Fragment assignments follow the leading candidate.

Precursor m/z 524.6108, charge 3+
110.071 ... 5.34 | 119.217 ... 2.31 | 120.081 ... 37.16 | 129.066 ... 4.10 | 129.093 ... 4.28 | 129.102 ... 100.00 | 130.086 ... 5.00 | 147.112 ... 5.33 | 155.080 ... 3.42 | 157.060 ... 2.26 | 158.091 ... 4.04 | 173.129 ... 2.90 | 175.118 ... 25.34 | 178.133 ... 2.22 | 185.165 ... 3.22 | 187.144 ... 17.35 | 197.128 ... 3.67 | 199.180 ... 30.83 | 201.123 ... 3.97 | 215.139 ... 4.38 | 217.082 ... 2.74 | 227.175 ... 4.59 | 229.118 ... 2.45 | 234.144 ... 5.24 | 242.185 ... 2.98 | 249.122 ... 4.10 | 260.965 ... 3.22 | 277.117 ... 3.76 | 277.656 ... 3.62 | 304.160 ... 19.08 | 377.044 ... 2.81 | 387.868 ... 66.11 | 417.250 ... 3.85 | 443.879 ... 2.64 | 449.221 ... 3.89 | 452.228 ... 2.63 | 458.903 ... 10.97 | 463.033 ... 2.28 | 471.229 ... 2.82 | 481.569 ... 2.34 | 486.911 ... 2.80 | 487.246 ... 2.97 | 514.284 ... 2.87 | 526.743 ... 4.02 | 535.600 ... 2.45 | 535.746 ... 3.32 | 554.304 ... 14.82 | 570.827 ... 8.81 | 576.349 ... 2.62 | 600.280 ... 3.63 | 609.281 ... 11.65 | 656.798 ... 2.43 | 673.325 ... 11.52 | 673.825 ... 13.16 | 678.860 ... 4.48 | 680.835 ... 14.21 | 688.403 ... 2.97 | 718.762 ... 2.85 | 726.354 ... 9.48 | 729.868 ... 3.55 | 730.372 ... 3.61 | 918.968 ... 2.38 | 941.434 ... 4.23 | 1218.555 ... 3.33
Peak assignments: 175.118 is y1 +R; 304.160 is y2 +E; 417.250 is y3 +L; 554.304 is y4 +H; 277.656 is y4(2+); 726.354 is y6 +GD; 941.434 is y8 +NT; 471.229 is y8(2+); 535.746 is y9(2+) +E; 609.281 is y10(2+) +F; 673.325 is y11(2+) +K; 449.221 is y11(3+); 729.868 is y12(2+) +L; 227.175 is b2 +IL; 158.091 is y1-NH3; 526.743 is y9-H2O(2+); 600.280 is y10-H2O(2+); 199.180 is a2; 110.071 is immonium H; 120.081 is immonium F; 673.825 is y11(2+) iso1; 730.372 is y12(2+) iso1
Peptide candidates: {"ILKFENTGDHLER": "secure"}
Elemental formula: C69H110N20O22; Monoisotopic mass: 1570.8104 Da; Share of listed intensity explained: 40%; Cleavages seen: 10 of 12; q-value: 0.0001; Stretches of unproven order: N6-T7, G8-D9

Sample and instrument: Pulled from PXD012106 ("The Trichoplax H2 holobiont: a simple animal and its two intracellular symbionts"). Organism: Trichoplax sp. H2. Sample conditions: material: whole animals. Digest: trypsin. The mass spectrometer used was Q Exactive, with HCD as the fragmentation method.